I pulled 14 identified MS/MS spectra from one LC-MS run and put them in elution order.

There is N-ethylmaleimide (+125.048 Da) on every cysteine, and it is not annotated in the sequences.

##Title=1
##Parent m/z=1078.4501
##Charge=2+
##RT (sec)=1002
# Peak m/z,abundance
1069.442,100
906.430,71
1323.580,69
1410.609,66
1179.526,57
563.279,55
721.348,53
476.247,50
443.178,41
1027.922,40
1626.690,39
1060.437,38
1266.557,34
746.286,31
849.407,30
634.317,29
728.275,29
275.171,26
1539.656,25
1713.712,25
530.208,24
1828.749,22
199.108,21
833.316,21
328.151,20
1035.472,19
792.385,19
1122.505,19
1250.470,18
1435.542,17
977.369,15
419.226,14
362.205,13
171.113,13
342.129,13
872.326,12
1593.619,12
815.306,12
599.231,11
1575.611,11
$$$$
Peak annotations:
m/z 171.113: a2
m/z 199.108: b2
m/z 275.171: y3
m/z 328.151: b3
m/z 342.129: int PED
m/z 362.205: y4
m/z 419.226: y5
m/z 443.178: b4
m/z 476.247: y6
m/z 530.208: b5
m/z 563.279: y7
m/z 599.231: b6-H2O
m/z 634.317: y8
m/z 721.348: y9
m/z 728.275: b7-H2O
m/z 746.286: b7
m/z 792.385: y10
m/z 815.306: b8-H2O
m/z 833.316: b8
m/z 849.407: y11
m/z 872.326: b9-H2O
m/z 906.430: y12
m/z 977.369: b10
m/z 1027.922: y24++
m/z 1035.472: y13
m/z 1069.442: prec-H2O++
m/z 1122.505: y14
m/z 1179.526: y15
m/z 1250.470: b13
m/z 1266.557: y16
m/z 1323.580: y17
m/z 1410.609: y18
m/z 1435.542: b16
m/z 1539.656: y19
m/z 1575.611: b18-H2O
m/z 1593.619: b18
m/z 1626.690: y20
m/z 1713.712: y21
m/z 1828.749: y22
Putative peptide: TPEDSSESGSGSEGGASASGGSGAK, very strong
Formula: C81H130N26O43; Bonds covered: 22 of 24; From protein: Caseinolytic protease chaperone subunit, isoform C (ClpX, A0A0B4LID7); Location: 84-108

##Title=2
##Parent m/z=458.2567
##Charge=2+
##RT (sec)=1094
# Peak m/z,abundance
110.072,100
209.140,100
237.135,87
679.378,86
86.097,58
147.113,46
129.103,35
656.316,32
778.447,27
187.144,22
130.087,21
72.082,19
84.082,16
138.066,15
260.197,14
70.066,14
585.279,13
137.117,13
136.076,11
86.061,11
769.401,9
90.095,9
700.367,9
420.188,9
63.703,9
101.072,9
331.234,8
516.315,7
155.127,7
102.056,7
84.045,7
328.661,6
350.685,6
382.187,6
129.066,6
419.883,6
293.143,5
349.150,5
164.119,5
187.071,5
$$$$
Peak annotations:
m/z 72.082: imm. V
m/z 84.045: imm. Q-NH3
m/z 84.082: imm. K-NH3
m/z 86.097: imm. L/I
m/z 101.072: imm. Q
m/z 110.072: imm. H
m/z 129.103: y1-H2O
m/z 130.087: y1-NH3
m/z 136.076: imm. Y
m/z 147.113: y1
m/z 209.140: a2
m/z 237.135: b2
m/z 260.197: y2
m/z 293.143: b5++
m/z 328.661: b6++
m/z 331.234: y3
m/z 349.150: int YGQ
m/z 382.187: b3-H2O
m/z 420.188: int YGQA
m/z 516.315: y5
m/z 585.279: b5
m/z 656.316: b6
m/z 679.378: y6
m/z 769.401: b7
m/z 778.447: y7
Putative peptide: HVYGQALK, very strong
Formula: C42H66N12O11; Bonds covered: 6 of 7; From protein: Coronin (coro, A0A0B4KEJ7); Location: 13-20

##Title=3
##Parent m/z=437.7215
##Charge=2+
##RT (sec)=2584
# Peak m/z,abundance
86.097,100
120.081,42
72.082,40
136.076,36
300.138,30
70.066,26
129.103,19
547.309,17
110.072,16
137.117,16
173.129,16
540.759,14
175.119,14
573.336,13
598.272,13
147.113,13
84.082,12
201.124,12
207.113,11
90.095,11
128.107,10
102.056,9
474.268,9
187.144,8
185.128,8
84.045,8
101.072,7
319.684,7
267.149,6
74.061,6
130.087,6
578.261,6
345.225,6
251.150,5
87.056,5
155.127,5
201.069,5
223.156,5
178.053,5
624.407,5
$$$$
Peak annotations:
m/z 72.082: imm. V
m/z 74.061: imm. T
m/z 84.082: imm. K-NH3
m/z 86.097: imm. L/I
m/z 129.103: y1-H2O
m/z 130.087: y1-NH3
m/z 147.113: y1
m/z 201.069: a1
m/z 300.138: a2
m/z 547.309: y5
Putative peptide: CVTALDK, strong
Formula: C37H63N9O13S; Bonds covered: 2 of 6

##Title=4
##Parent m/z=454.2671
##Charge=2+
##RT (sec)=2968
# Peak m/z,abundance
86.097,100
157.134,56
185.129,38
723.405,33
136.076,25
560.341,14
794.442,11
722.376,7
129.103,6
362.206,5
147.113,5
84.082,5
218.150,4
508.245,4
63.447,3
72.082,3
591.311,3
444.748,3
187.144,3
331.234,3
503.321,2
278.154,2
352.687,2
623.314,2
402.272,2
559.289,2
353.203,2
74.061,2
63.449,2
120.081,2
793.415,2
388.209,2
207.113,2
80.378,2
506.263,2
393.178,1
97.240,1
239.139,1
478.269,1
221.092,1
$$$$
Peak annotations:
m/z 74.061: imm. T
m/z 84.082: imm. K-NH3
m/z 86.097: imm. L/I
m/z 129.103: y1-H2O
m/z 136.076: imm. Y
m/z 147.113: y1
m/z 157.134: a2
m/z 185.129: b2
m/z 218.150: y2
m/z 221.092: int YG
m/z 331.234: y3
m/z 353.203: y7-H2O++
m/z 362.206: y7++
m/z 393.178: int AYGT
m/z 402.272: y4
m/z 478.269: a5
m/z 503.321: y5
m/z 506.263: b5
m/z 559.289: b6-H2O
m/z 560.341: y6
m/z 723.405: y7
m/z 794.442: y8
Putative peptide: LAYGTALAK, very strong
Formula: C42H70N10O12; Bonds covered: 8 of 8

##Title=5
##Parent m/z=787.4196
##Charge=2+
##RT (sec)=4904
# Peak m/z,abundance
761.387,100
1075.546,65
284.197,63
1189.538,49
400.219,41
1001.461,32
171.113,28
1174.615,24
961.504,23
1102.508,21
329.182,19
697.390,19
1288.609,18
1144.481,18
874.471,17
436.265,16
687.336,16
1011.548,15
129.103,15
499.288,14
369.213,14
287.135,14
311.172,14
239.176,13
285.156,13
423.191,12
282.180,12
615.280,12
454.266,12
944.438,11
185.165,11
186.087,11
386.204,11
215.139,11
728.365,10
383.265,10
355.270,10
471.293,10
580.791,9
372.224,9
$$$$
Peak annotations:
m/z 129.103: y1-H2O
m/z 171.113: int AV
m/z 186.087: int NA
m/z 215.139: b2
m/z 285.156: int NAV
m/z 287.135: int TNA
m/z 311.172: b3-H2O
m/z 329.182: b3
m/z 372.224: a4
m/z 386.204: int TNAV
m/z 400.219: b4
m/z 423.191: y3
m/z 471.293: a5
m/z 499.288: b5
m/z 615.280: int PQLM[Oxidation]E
m/z 697.390: y6-CH4SO
m/z 761.387: y6
m/z 874.471: y7
m/z 961.504: y8
m/z 1011.548: y9-CH4SO
m/z 1075.546: y9
m/z 1174.615: y10
Putative peptide: LTNAVNSLPQLM[Oxidation]EK, very strong
Formula: C67H116N18O23S; Bonds covered: 8 of 13; From protein: Protein sly1 homolog (Slh, Q24179); Location: 366-379

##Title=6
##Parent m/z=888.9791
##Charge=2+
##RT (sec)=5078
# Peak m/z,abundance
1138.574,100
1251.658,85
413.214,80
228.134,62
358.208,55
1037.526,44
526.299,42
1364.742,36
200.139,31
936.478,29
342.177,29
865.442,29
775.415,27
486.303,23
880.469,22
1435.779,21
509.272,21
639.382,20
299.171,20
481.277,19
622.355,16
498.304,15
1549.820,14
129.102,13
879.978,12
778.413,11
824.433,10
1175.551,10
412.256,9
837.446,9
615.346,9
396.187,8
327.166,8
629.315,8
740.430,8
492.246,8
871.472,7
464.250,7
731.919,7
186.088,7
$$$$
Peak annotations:
m/z 129.102: y1-H2O
m/z 186.088: int NA
m/z 200.139: a2
m/z 228.134: b2
m/z 299.171: int LNA
m/z 342.177: b3
m/z 358.208: y3
m/z 396.187: b4-NH3
m/z 412.256: int LNAL
m/z 413.214: b4
m/z 486.303: y4
m/z 498.304: a5
m/z 509.272: b5-NH3
m/z 526.299: b5
m/z 615.346: y5
m/z 622.355: b6-NH3
m/z 639.382: b6
m/z 740.430: b7
m/z 775.415: y14++
m/z 778.413: y6
m/z 865.442: y7
m/z 879.978: prec-H2O++
m/z 880.469: prec-NH3++
m/z 936.478: y8
m/z 1037.526: y9
m/z 1138.574: y10
m/z 1251.658: y11
m/z 1364.742: y12
m/z 1435.779: y13
m/z 1549.820: y14
Putative peptide: NLNALLTTASYEKPNK, very strong
Formula: C78H129N21O26; Bonds covered: 12 of 15; From protein: long-chain-fatty-acid--CoA ligase (Fatp1, E1JHE4); Location: 321-336

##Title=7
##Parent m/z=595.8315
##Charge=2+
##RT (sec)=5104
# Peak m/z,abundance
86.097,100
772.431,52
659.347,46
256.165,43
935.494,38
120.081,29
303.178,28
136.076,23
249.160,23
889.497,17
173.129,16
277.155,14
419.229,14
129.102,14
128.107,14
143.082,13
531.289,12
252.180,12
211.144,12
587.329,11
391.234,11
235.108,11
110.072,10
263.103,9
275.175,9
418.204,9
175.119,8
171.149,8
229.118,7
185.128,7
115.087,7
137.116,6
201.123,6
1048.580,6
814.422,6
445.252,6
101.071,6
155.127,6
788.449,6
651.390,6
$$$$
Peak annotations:
m/z 86.097: imm. L/I
m/z 101.071: imm. Q
m/z 115.087: a2
m/z 136.076: imm. Y
m/z 143.082: b2
m/z 175.119: y1
m/z 185.128: int AL
m/z 201.123: int LD-CO
m/z 229.118: int LD
m/z 249.160: int LY-CO
m/z 256.165: b3
m/z 277.155: int LY
m/z 303.178: y2
m/z 391.234: a4
m/z 418.204: y3
m/z 419.229: b4
m/z 531.289: y4
m/z 659.347: y5
m/z 772.431: y6
m/z 935.494: y7
m/z 1048.580: y8
Putative peptide: AALYIQLDQR, very strong
Formula: C53H87N15O16; Bonds covered: 8 of 9; From protein: RE66761p (Tom70, Q8MT29); Location: 341-350

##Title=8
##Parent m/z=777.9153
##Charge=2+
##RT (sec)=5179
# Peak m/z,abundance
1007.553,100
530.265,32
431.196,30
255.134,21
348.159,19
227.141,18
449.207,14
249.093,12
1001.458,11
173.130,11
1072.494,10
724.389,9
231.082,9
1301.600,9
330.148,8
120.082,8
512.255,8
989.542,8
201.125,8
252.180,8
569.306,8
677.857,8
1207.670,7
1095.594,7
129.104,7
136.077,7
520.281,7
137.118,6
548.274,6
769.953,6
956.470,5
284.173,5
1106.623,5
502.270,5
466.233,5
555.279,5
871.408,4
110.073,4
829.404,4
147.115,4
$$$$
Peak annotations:
m/z 110.073: imm. H
m/z 129.104: y1-H2O
m/z 147.115: y1
m/z 173.130: a2
m/z 201.125: b2
m/z 231.082: int M[Oxidation]T-H2O
m/z 249.093: int M[Oxidation]T
m/z 284.173: y2
m/z 330.148: b3-H2O
m/z 348.159: b3
m/z 431.196: b4-H2O
m/z 449.207: b4
m/z 520.281: a5
m/z 530.265: b5-H2O
m/z 548.274: b5
m/z 569.306: y5
m/z 677.857: y12++
m/z 989.542: y9-H2O
m/z 1007.553: y9
m/z 1106.623: y10
m/z 1207.670: y11
Putative peptide: TVM[Oxidation]TVPIIDGIDHK, very strong
Formula: C68H115N17O22S; Bonds covered: 7 of 13; From protein: N-acetylgalactosaminyltransferase 7 (Pgant7, Q8MV48); Location: 257-270

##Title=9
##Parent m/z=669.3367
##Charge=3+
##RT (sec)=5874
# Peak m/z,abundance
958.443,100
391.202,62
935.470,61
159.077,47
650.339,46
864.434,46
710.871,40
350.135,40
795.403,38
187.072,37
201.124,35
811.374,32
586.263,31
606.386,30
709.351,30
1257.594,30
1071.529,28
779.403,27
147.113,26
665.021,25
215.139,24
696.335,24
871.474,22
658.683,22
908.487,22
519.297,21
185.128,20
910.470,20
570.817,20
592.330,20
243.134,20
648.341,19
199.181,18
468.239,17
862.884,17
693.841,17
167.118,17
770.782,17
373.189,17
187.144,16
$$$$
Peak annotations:
m/z 147.113: y1
m/z 159.077: a2
m/z 185.128: int IA
m/z 187.072: b2
m/z 350.135: b3
m/z 373.189: y3-H2O
m/z 391.202: y3
m/z 468.239: y8++
m/z 519.297: y4
m/z 586.263: b5
m/z 650.339: y5
m/z 710.871: y12++
m/z 779.403: y13++
m/z 811.374: b7
m/z 864.434: y7
m/z 871.474: y8-CH4SO
m/z 910.470: y15++
m/z 935.470: y8
m/z 958.443: b8
m/z 1071.529: b9
m/z 1257.594: b11
Putative peptide: DAYVHPQFIADVMKPM[Oxidation]K, very strong
Formula: C91H140N22O25S2; Bonds covered: 13 of 16; From protein: Protein Pixie (pix, Q9VSS1); Location: 442-458

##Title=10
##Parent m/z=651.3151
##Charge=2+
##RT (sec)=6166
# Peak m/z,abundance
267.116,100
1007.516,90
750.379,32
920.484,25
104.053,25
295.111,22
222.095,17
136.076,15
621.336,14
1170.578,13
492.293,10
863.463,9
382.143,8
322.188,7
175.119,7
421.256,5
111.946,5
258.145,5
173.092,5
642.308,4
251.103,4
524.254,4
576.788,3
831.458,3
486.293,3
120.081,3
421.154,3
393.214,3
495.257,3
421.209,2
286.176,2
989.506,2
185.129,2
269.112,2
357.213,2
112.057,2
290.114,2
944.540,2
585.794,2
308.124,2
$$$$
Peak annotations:
m/z 104.053: imm. M
m/z 120.081: imm. F
m/z 136.076: imm. Y
m/z 175.119: y1
m/z 251.103: int YS
m/z 258.145: int SGL
m/z 267.116: a2
m/z 290.114: int YSG-H2O
m/z 295.111: b2
m/z 308.124: int YSG
m/z 322.188: y2
m/z 382.143: b3
m/z 421.154: b4-H2O
m/z 421.209: int YSGL
m/z 421.256: y3
m/z 492.293: y4
m/z 495.257: y9-H2O++
m/z 576.788: y10-H2O++
m/z 585.794: y10++
m/z 621.336: y5
m/z 642.308: prec-H2O++
m/z 750.379: y6
m/z 863.463: y7
m/z 920.484: y8
m/z 989.506: y9-H2O
m/z 1007.516: y9
m/z 1170.578: y10
Putative peptide: MYSGLEEAVFR, very strong
Formula: C58H88N14O18S; Bonds covered: 10 of 10; From protein: T-complex protein 1 subunit theta (CCT8, Q7K3J0); Location: 21-31

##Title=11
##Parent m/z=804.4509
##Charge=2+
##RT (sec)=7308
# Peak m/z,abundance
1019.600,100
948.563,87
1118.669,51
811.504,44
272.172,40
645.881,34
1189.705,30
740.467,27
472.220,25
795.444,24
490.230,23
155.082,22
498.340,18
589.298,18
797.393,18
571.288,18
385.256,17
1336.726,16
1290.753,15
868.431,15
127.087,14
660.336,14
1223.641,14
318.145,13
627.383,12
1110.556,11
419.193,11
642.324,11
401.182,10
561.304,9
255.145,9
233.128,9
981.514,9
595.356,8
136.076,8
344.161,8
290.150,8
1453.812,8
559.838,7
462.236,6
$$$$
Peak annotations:
m/z 127.087: a2
m/z 136.076: imm. Y
m/z 155.082: b2
m/z 255.145: y2-NH3
m/z 272.172: y2
m/z 290.150: a3
m/z 318.145: b3
m/z 385.256: y3
m/z 401.182: b4-H2O
m/z 419.193: b4
m/z 462.236: a5
m/z 472.220: b5-H2O
m/z 490.230: b5
m/z 498.340: y4
m/z 559.838: y10++
m/z 561.304: a6
m/z 571.288: b6-H2O
m/z 589.298: b6
m/z 595.356: y11++
m/z 627.383: y5
m/z 642.324: b7-H2O
m/z 645.881: y12++
m/z 660.336: b7
m/z 740.467: y6
m/z 795.444: prec-H2O++
m/z 797.393: b8
m/z 811.504: y7
m/z 868.431: b9
m/z 948.563: y8
m/z 981.514: b10
m/z 1019.600: y9
m/z 1110.556: b11
m/z 1118.669: y10
m/z 1189.705: y11
m/z 1223.641: b12
m/z 1290.753: y12
m/z 1336.726: b13
m/z 1453.812: y13
Putative peptide: GPYTAVAHALEIIPR, very strong
Formula: C74H118N20O20; Bonds covered: 12 of 14; From protein: T-complex protein 1 subunit gamma (CCT3, P48605); Location: 431-445

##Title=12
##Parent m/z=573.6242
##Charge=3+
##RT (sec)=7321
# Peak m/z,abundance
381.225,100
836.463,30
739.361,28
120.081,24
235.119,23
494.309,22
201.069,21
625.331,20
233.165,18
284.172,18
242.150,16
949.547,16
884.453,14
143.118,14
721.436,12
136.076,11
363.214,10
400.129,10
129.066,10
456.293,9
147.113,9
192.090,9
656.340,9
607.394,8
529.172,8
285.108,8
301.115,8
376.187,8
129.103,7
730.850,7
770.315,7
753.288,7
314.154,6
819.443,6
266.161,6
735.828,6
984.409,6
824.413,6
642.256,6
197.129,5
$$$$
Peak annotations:
m/z 129.066: b2
m/z 129.103: y1-H2O
m/z 147.113: y1
m/z 235.119: int PH
m/z 242.150: b3
m/z 266.161: y2-H2O
m/z 284.172: y2
m/z 301.115: int GNE
m/z 363.214: y3-H2O
m/z 381.225: y3
m/z 400.129: int CGN
m/z 494.309: y4
m/z 529.172: int CGNE
m/z 607.394: y5
m/z 625.331: y11++
m/z 721.436: y6
m/z 730.850: y12-NH3++
m/z 739.361: y12++
m/z 753.288: b7-NH3
m/z 770.315: b7
m/z 819.443: y7-NH3
m/z 824.413: y14++
m/z 836.463: y7
m/z 949.547: y8
Putative peptide: AGLCGNELDNLLPHK, very strong
Formula: C74H119N21O24S; Bonds covered: 12 of 14; From protein: Glucose-6-phosphate isomerase (Pgi, P52029); Location: 456-470

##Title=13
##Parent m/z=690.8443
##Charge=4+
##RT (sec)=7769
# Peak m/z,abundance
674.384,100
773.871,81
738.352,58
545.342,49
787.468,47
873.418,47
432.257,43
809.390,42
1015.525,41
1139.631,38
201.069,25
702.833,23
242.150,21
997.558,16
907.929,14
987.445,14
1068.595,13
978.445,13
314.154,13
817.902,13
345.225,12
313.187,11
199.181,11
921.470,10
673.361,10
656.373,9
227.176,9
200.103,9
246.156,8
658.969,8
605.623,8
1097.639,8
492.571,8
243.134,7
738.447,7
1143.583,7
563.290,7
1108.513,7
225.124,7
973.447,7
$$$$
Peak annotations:
m/z 200.103: int AQ
m/z 225.124: int LE-H2O
m/z 242.150: int QL
m/z 243.134: int LE
m/z 246.156: y2
m/z 345.225: y3
m/z 432.257: y4
m/z 492.571: b13+++
m/z 545.342: y5
m/z 563.290: y9-H2O++
m/z 656.373: y6-H2O
m/z 674.384: y6
m/z 702.833: b12++
m/z 738.352: b13++
m/z 773.871: b14++
m/z 787.468: y7
m/z 809.390: b15++
m/z 873.418: b16++
m/z 978.445: b8
m/z 987.445: b17++
m/z 1015.525: y8
m/z 1108.513: b19++
m/z 1143.583: y9
Putative peptide: M[Oxidation]QLSEHVHPSLEAAAQCIELSVAR, very strong
Formula: C117H190N34O39S2; Bonds covered: 12 of 23; From protein: Complex I assembly factor Egm, mitochondrial (Egm, Q5U117); Location: 502-525

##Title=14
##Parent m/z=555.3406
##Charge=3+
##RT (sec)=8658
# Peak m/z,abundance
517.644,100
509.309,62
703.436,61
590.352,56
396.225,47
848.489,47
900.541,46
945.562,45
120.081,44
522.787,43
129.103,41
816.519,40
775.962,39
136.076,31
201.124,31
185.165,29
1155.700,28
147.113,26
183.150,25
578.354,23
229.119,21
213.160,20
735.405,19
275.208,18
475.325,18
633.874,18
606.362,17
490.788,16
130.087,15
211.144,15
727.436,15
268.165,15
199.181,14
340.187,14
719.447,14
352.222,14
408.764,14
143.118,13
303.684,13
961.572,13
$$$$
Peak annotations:
m/z 129.103: y1-H2O
m/z 130.087: y1-NH3
m/z 147.113: y1
m/z 183.150: a2
m/z 201.124: int SI
m/z 211.144: b2
m/z 229.119: int LD
m/z 268.165: b3
m/z 275.208: y2
m/z 340.187: int PLE
m/z 352.222: y6++
m/z 396.225: int PGIQ
m/z 408.764: y7++
m/z 475.325: y4
m/z 509.309: b5
m/z 517.644: y14+++
m/z 578.354: y10++
m/z 590.352: y5
m/z 606.362: b6
m/z 633.874: y11-NH3++
m/z 703.436: y6
m/z 719.447: b7
m/z 727.436: y13++
m/z 775.962: y14++
m/z 816.519: y7
m/z 848.489: b8
m/z 945.562: y8
m/z 961.572: b9
m/z 1155.700: y10
Putative peptide: LPGIQPLEILDSIKK, very strong
Formula: C77H134N18O22; Bonds covered: 12 of 14; From protein: E1 ubiquitin-activating enzyme (Uba1, Q8T0L3); Location: 814-828

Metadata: The sample was sourced from Drosophila melanogaster. Experimental condition: strain: S2R+; material: cells; silac mix: Hakai knockdown (heavy) vs lacZ control knockdown (light), forward. Digestion protease: trypsin. Note that the data were acquired on Q Exactive Plus with HCD fragmentation.